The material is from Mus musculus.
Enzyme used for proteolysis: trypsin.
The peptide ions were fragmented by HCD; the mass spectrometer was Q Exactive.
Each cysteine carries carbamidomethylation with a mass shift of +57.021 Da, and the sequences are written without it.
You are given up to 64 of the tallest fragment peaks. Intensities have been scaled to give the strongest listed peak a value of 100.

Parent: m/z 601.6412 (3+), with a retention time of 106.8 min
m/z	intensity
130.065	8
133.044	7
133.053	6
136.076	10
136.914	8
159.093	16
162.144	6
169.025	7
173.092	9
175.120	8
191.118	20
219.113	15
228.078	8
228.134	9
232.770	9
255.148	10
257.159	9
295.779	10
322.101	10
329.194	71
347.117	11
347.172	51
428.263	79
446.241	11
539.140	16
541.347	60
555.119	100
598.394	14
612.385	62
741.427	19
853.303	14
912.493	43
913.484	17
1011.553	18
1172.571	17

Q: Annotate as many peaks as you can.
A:
* 175.120 = y1
* 329.194 = y3
* 428.263 = y4
* 541.347 = y5
* 612.385 = y6
* 741.427 = y7
* 912.493 = y9
* 1011.553 = y10
* 219.113 = b2
* 347.172 = b3
* 446.241 = b4
* 255.148 = y2-NH3
* 191.118 = a2
* 228.134 = int QV
* 347.117 = int WC
* 133.044 = immonium C(cam)
* 159.093 = immonium W

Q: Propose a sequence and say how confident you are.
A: AFQVWCVGNEALVGPR
Est. probability: 99%

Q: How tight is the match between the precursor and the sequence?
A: The error is +4.7 ppm, given a calculated m/z of 601.6384.

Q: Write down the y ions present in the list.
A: y1, y3, y4, y5, y6, y7, y9 and y10.

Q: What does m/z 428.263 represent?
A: The ion at m/z 428.263 is y4, corresponding to the last 4 residues (VGPR), charge 1+.